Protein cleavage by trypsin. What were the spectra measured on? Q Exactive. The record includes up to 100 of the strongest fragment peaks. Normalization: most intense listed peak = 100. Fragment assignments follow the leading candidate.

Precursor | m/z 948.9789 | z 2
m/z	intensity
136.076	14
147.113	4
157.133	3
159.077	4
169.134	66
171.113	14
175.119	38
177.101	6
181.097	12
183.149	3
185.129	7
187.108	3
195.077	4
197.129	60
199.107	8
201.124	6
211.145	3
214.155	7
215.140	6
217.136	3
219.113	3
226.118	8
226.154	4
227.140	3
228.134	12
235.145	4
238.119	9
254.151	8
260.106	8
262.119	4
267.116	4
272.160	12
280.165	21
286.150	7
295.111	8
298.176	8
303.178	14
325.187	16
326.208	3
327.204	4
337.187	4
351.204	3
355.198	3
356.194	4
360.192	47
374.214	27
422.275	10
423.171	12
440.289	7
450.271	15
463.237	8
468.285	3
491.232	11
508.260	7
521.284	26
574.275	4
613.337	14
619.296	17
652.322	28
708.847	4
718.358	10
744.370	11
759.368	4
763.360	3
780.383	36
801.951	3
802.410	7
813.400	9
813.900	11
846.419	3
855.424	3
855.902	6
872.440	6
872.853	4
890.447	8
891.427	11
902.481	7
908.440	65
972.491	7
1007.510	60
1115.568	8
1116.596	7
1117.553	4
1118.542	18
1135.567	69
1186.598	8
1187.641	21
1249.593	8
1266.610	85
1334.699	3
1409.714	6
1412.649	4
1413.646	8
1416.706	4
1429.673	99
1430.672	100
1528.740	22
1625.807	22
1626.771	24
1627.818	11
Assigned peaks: 175.12 -> y1, 303.18 -> y2, 374.21 -> y3, 521.28 -> y4, 652.32 -> y5, 780.38 -> y6, 908.44 -> y7, 1007.51 -> y8, 1135.57 -> y9, 1266.61 -> y10, 1429.67 -> y11, 1528.74 -> y12, 1625.81 -> y13, 813.40 -> y13^2+, 171.11 -> b2, 272.16 -> b3, 468.29 -> b5, 890.45 -> b8, 286.15 -> y2-17, 763.36 -> y6-17, 1118.54 -> y9-17, 1249.59 -> y10-17, 1412.65 -> y11-17, 254.15 -> b3-18, 351.20 -> b4-18, 450.27 -> b5-18, 613.34 -> b6-18, 744.37 -> b7-18, 872.44 -> b8-18, 972.49 -> b9-17, 440.29 -> a5, 159.08 -> internal GT, 169.13 -> internal PV-28, 181.10 -> internal TP-18, 197.13 -> internal PV, 199.11 -> internal TP, 219.11 -> internal FA, 228.13 -> internal QV, 260.11 -> internal MQ, 267.12 -> internal YM-28, 280.17 -> internal TPV-18, 295.11 -> internal YM, 298.18 -> internal TPV, 355.20 -> internal GTPV, 356.19 -> internal QVQ, 360.19 -> internal PVY, 423.17 -> internal YMQ, 491.23 -> internal PVYM, 718.36 -> internal PVYMQV, 136.08 -> imm(Y), 813.90 -> y13^2+ isotope, 1430.67 -> y11 isotope
Ranking:
1. LGTPVYMQVQQMFAQR: 99%
Modifications: none; Chemical formula: C84H133N23O23S2; Bonds covered: 14 of 15; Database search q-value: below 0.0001; Stretches of unproven order: L1-G2